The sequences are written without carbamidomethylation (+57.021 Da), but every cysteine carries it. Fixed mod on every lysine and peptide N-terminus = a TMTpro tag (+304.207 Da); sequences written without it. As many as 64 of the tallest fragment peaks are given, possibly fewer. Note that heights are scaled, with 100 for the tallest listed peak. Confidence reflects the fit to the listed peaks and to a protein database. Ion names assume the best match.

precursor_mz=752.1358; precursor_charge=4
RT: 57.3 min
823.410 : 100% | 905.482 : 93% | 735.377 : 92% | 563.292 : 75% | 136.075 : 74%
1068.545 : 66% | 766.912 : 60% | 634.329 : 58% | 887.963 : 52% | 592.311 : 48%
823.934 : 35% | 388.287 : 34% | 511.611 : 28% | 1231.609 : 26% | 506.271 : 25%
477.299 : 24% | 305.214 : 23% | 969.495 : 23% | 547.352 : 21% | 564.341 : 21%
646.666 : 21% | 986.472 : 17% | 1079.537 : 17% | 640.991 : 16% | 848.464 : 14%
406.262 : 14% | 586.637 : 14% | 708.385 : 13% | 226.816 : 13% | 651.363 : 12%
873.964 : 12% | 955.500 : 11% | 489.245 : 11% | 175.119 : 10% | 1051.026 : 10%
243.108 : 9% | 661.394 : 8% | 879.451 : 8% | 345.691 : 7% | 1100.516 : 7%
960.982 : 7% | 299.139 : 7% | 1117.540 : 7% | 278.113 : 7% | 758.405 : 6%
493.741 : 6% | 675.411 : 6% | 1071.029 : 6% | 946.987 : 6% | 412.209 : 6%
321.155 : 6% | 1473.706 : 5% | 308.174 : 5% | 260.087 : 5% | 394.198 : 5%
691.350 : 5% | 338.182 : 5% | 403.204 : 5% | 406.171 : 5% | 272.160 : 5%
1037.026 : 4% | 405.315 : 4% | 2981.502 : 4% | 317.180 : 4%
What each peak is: y1 +R = 175.119, y2 +Y = 338.182, y4 +PA = 506.271, y5 +G = 563.292, y6 +A = 634.329, y7 +T = 735.377, y8 +I = 848.464, y9 +G = 905.482, y10 +Y = 1068.545, y11 +Y = 1231.609, y13 +NQ = 1473.706, b1 +T = 406.262, b2 +A = 477.299, b4 +SS = 651.363, b5 +G = 708.385, b6 +D = 823.410, b7 +Y = 986.472, b8 +N = 1100.516, b9²⁺ +K = 766.912, b10²⁺ +N = 823.934, b11²⁺ +Q = 887.963, b12²⁺ +Y = 969.495, b13²⁺ +Y = 1051.026, b14²⁺ +G = 1079.537, y2-NH3 = 321.155, y4-NH3 = 489.245, b9-NH3²⁺ = 758.405, b11-NH3²⁺ = 879.451, b12-NH3²⁺ = 960.982, b14-NH3²⁺ = 1071.029, int. NQ = 243.108, int. SGD = 260.087, int. GIT = 272.160, int. YN = 278.113, int. NQY = 406.171, int. NK = 547.352, int. NKN = 661.394, int. KNQ = 675.411, immonium Y = 136.075, whole tag = 305.214
Top candidate: TASSGDYNKNQYYGITAGPAYR
Match confidence: 99%
Modified residues: only the fixed ones
Theoretical neutral mass: 3004.5176 Da
Precursor mass error: -1.2 ppm
Explained intensity: 78%
Bonds covered: 19 of 21

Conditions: The protein sample was treated with trypsin for digestion. Run on Orbitrap Fusion Lumos.